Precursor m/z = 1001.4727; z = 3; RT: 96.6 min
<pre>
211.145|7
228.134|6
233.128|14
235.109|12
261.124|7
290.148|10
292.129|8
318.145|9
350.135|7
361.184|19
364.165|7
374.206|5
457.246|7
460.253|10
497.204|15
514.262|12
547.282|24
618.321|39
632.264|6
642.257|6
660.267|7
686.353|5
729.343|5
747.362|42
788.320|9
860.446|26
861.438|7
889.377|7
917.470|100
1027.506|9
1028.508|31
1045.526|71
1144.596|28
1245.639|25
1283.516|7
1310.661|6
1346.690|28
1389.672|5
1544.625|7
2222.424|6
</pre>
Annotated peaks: {"290.15": "y2 +DR", "361.18": "y3 +A", "460.25": "y4 +V", "547.28": "y5 +S", "618.32": "y6 +A", "747.36": "y7 +E", "860.45": "y8 +L", "917.47": "y9 +G", "1045.53": "y10 +Q", "1144.60": "y11 +V", "1245.64": "y12 +T", "1346.69": "y13 +T", "235.11": "b2 +FS", "497.20": "b4 +FD", "660.27": "b5 +Y", "788.32": "b6 +Q", "889.38": "b7 +T", "1283.52": "b11", "729.34": "y7-H2O", "1027.51": "y10-H2O", "1028.51": "y10-NH3", "514.26": "y10-H2O++", "364.17": "b3-H2O", "642.26": "b5-H2O", "228.13": "VQ internal", "233.13": "PY-CO internal", "261.12": "PY internal", "292.13": "YQ internal", "318.15": "YGP internal", "350.14": "SFD internal", "374.21": "PYL internal"}
Leading candidate: FSFDYQTSSYGPYLTTVQGLEASVADR
Confidence: 99%
Other contenders: none close
Formula: C135H196N32O46
Monoisotopic mass: 3001.3981 Da
Share of listed intensity explained: 92%
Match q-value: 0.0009
Source protein: Transcobalamin 1 (TCN1, A0A0B4UD87)
Position in protein: 357-383
Observed mass: 3001.396 Da
Order not fixed by the main ion series: F1-S2, F3-D4, S8-G11, P12-L14, D26-R27

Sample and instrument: Sample details: organism: Leucoraja erinacea (little skate); material: ampullae of Lorenzini hydrogel; extract: tryptic digest, MCX solid phase extraction. Protein cleavage by trypsin. Fragmentation by HCD.